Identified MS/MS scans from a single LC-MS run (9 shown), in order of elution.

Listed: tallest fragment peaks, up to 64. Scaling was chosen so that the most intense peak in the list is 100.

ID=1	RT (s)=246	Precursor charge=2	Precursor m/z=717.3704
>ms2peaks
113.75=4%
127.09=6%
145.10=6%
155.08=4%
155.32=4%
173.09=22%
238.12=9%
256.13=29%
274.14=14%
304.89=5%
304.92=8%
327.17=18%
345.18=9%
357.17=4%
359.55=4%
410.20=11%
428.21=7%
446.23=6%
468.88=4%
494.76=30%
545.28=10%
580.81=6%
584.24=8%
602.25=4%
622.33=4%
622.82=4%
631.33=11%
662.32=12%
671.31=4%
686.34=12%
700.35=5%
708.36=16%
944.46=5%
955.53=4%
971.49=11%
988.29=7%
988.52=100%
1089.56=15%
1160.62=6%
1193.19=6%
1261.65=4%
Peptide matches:
1) ATTATPTKTNRSGQ	fairly confident
Formula: C57H100N20O23; Backbone bonds with an ion: 5 of 13
Fragment assignments:
662.32,y6
988.52,y9
494.76,y9^2+
1089.56,y10
545.28,y10^2+
580.81,y11^2+
1261.65,y12
631.33,y12^2+
173.09,b2
274.14,b3
345.18,b4
446.23,b5
971.49,y9-17
622.33,y12-18^2+
622.82,y12-17^2+
155.08,b2-18
256.13,b3-18
327.17,b4-18
428.21,b5-18
145.10,a2
708.36,parent-18^2+

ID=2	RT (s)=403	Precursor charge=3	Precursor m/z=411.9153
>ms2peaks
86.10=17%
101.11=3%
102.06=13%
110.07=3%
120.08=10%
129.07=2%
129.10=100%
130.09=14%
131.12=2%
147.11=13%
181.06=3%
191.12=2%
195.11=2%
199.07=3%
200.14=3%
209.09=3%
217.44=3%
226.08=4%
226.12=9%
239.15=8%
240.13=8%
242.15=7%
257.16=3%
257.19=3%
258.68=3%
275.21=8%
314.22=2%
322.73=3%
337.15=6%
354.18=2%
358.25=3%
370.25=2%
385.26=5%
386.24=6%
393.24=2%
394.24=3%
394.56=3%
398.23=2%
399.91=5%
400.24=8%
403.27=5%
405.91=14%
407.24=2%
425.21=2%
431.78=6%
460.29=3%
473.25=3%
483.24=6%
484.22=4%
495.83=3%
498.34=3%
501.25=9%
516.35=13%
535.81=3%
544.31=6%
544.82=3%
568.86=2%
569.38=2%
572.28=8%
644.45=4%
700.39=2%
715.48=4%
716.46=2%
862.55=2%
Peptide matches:
1) ENKFAKLQKK	confident
Formula: C56H96N16O15; Backbone bonds with an ion: 8 of 9
Fragment assignments:
147.11,y1
275.21,y2
403.27,y3
516.35,y4
258.68,y4^2+
644.45,y5
322.73,y5^2+
715.48,y6
358.25,y6^2+
862.55,y7
431.78,y7^2+
495.83,y8^2+
129.10,y1-18
130.09,y1-17
385.26,y3-18
386.24,y3-17
498.34,y4-18
314.22,y5-17^2+
226.08,b2-18
354.18,b3-18
501.25,b4-18
572.28,b5-18
700.39,b6-18
407.24,b7-18^2+
535.81,b9-17^2+
102.06,a1
405.91,parent-18^3+
200.14,int. AK
242.15,int. LQ
257.16,int. QK
370.25,int. KLQ
460.29,int. FAKL
86.10,Imm-L/I
101.11,Imm-K
120.08,Imm-F

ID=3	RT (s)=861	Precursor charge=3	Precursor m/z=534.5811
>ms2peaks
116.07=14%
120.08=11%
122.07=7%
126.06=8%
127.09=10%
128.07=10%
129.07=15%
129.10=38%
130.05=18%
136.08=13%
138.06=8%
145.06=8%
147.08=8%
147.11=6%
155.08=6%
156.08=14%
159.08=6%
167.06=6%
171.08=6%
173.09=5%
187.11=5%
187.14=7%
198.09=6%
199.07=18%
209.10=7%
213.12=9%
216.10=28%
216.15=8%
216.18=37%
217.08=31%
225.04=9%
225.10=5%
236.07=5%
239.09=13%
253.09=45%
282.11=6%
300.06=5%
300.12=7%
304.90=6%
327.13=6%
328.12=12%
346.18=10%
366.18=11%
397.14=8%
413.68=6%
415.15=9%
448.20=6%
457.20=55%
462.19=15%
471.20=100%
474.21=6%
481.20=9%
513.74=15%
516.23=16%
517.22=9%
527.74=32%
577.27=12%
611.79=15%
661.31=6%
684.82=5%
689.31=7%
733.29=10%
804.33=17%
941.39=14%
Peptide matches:
1) DHIDHDAHIVSQQS	confident
Formula: C66H100N22O25; Backbone bonds with an ion: 9 of 13
Fragment assignments:
253.09,b2
366.18,b3
481.20,b4
733.29,b6
804.33,b7
941.39,b8
471.20,b8^2+
527.74,b9^2+
577.27,b10^2+
684.82,b12^2+
216.10,y2-18
217.08,y2-17
462.19,b8-18^2+
611.79,b11-18^2+
225.10,a2

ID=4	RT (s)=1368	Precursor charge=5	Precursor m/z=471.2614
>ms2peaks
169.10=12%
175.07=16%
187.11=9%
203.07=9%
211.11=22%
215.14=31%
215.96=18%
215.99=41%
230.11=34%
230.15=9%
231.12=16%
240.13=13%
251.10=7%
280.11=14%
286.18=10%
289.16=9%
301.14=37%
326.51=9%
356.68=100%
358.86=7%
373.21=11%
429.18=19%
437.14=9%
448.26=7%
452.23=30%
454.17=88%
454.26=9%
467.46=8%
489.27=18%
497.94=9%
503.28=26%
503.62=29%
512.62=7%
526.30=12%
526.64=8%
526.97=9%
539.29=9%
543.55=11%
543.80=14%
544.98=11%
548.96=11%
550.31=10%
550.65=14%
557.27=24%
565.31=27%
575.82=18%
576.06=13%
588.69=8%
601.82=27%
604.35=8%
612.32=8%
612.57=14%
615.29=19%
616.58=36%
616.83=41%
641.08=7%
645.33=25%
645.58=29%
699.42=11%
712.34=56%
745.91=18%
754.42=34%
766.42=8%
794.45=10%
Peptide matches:
1) RHLYHRNPAGVGSITKIYGGR	fairly confident
Formula: C104H166N36O27; Backbone bonds with an ion: 9 of 20
Fragment assignments:
289.16,y3
452.23,y4
565.31,y5
794.45,y7
526.30,y10^2+
604.35,y12^2+
489.27,b7^2+
326.51,b7^3+
358.86,b8^3+
601.82,b10^2+

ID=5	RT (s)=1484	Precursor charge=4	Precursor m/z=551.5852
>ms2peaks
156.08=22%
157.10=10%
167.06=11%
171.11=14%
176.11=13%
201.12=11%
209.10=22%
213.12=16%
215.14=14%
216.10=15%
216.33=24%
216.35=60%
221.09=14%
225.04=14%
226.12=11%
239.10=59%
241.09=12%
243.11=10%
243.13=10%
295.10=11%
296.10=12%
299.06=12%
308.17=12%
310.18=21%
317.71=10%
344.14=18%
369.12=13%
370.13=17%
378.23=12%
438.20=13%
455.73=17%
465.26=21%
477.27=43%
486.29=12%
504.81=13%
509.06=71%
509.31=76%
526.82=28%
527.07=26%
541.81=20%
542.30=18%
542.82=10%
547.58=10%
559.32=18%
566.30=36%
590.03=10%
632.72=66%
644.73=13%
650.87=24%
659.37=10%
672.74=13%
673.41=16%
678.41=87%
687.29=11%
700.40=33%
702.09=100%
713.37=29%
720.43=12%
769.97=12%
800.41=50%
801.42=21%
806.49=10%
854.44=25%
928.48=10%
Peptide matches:
1) VAHKRLVVGTRIINSPVRST	fairly confident
Formula: C96H171N33O26; Backbone bonds with an ion: 8 of 19
Fragment assignments:
559.32,y5
650.87,y12^2+
700.40,y13^2+
806.49,y15^2+
590.03,y16^3+
632.72,y17^3+
678.41,y18^3+
509.06,y18^4+
702.09,y19^3+
526.82,y19^4+
171.11,b2
308.17,b3
542.30,y5-17
509.31,y18^4+ isotope

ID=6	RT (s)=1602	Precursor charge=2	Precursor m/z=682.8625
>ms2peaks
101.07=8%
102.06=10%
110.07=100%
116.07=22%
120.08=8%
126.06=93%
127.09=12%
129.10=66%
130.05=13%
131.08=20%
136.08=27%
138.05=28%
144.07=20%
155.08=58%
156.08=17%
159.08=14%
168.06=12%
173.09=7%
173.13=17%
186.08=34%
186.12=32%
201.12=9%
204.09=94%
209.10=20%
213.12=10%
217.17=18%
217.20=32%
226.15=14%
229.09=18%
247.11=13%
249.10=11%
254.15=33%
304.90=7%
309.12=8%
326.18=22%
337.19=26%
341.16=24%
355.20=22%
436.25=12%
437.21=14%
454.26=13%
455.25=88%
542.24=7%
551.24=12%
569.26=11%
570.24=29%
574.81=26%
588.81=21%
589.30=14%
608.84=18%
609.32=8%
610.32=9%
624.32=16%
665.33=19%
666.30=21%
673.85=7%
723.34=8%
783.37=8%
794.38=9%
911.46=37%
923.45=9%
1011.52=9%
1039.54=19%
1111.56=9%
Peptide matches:
1) PGVTVKDVDQHAV	confident
Formula: C59H97N17O20; Backbone bonds with an ion: 9 of 12
Fragment assignments:
326.18,y3
569.26,y5
783.37,y7
911.46,y8
1111.56,y10
155.08,b2
254.15,b3
355.20,b4
454.26,b5
1039.54,b10
588.81,b11^2+
624.32,b12^2+
437.21,y4-17
337.19,b4-18
436.25,b5-18
127.09,a2
226.15,a3
673.85,parent-18^2+
101.07,Imm-Q
110.07,Imm-H

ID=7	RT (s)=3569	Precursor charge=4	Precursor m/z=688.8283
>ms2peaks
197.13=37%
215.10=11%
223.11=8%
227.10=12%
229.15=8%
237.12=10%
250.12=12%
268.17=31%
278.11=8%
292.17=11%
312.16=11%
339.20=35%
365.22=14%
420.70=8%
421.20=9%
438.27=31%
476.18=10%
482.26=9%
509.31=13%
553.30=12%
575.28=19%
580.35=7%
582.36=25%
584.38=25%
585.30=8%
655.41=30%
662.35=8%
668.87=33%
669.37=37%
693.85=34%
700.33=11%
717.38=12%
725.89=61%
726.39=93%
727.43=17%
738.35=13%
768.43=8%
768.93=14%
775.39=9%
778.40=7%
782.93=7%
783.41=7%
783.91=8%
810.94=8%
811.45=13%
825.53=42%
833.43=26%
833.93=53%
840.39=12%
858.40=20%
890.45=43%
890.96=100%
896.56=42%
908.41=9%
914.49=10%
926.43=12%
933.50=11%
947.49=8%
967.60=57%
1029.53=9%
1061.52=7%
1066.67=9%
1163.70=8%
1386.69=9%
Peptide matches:
1) KPDSFYTSYNYPEVM(+15.99)FESIYKK	fairly confident
Formula: C129H182N26O39S; Backbone bonds with an ion: 8 of 21
Fragment assignments:
438.27,y3
914.49,y7
1061.52,y8
1386.69,y11
693.85,y11^2+
775.39,y12^2+
575.28,b5
738.35,b6
926.43,b8
908.41,b8-18
Likely also present: DVPVAAVAAPVVAAK [z=2] - b2 215.10, b3 312.16, b5 482.26, b6 553.30, y6 584.38, y7 655.41, y10 896.56, y11 967.60

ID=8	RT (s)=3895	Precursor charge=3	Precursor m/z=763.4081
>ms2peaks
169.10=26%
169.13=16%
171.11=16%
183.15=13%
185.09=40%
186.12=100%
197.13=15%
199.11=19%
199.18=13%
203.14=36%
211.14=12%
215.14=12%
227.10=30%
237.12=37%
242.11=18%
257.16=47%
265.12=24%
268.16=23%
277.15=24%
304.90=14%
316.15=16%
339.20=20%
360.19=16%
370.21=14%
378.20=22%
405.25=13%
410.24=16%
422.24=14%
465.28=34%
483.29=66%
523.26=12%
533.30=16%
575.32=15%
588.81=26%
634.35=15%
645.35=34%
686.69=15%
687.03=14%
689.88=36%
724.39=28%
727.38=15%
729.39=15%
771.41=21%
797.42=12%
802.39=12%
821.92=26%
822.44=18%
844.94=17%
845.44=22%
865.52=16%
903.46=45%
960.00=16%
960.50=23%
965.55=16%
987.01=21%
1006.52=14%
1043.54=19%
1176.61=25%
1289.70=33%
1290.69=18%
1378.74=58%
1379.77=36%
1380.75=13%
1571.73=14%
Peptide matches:
1) (+42.01)-AAGKLYTYPENFRAYKGLIA	fairly confident
Formula: C108H162N26O29; Backbone bonds with an ion: 8 of 19
Fragment assignments:
203.14,y2
1378.74,y12
689.88,y12^2+
771.41,y13^2+
903.46,y15^2+
960.00,y16^2+
185.09,b2
242.11,b3
370.21,b4
483.29,b5
987.01,b17^2+
1043.54,b18^2+
465.28,b5-18
729.39,b7-18
257.16,int. AGK
360.19,int. LYT-18
378.20,int. LYT
405.25,int. KLY
960.50,y16^2+ isotope

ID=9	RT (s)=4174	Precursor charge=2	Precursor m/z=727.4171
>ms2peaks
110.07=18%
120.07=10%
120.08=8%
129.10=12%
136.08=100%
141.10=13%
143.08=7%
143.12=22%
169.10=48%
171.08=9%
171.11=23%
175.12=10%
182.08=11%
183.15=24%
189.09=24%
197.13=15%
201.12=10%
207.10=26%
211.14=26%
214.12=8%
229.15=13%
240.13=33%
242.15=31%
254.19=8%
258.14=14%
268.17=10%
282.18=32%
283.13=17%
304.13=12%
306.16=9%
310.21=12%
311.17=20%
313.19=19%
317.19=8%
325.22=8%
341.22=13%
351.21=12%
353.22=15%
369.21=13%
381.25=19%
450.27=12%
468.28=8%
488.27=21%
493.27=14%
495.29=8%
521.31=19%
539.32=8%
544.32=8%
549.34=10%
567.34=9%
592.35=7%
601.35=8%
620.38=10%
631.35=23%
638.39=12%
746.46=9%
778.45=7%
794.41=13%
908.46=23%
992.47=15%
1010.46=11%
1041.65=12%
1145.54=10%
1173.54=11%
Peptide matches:
1) AVSAPIVASVAPAIST	fairly confident
Formula: C65H112N16O21; Backbone bonds with an ion: 7 of 15
Fragment assignments:
120.07,y1
207.10,y2
488.27,y5
171.11,b2
258.14,b3
539.32,b6
638.39,b7
189.09,y2-18
240.13,b3-18
311.17,b4-18
521.31,b6-18
620.38,b7-18
778.45,b9-18
143.12,a2
268.17,int. VAP
282.18,int. API
310.21,int. PIV
353.22,int. APAI
369.21,int. SAPI
381.25,int. APIV
468.28,int. PIVAS

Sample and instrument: The origin of the sample is Hermetia illucens. The study looks for antimicrobial peptides that black soldier fly larvae make when challenged with the sulfate-reducing bacterium Desulfovibrio vulgaris. Fifth-instar larvae injected with D. vulgaris were compared with untreated control larvae by peptidomics, and upregulated peptides were screened as antimicrobial candidates. Whole larvae collected 24 h after injection were ground in liquid nitrogen and lysed in 8 M urea with protease inhibitor, sonicated and centrifuged; peptides were collected by ultrafiltration and analysed by EASY-nLC 1200 nanoLC-MS/MS on a Q Exactive HF-X. Sample details: material: whole larvae; time: fifth-instar larvae, 24 h after challenge; treatment: untreated control; extract: 8 M urea lysate, ultrafiltration filtrate (peptides). No digest: the peptides were measured without adding a protease. For these measurements the instrument was Q Exactive HF-X and fragmentation was done by HCD.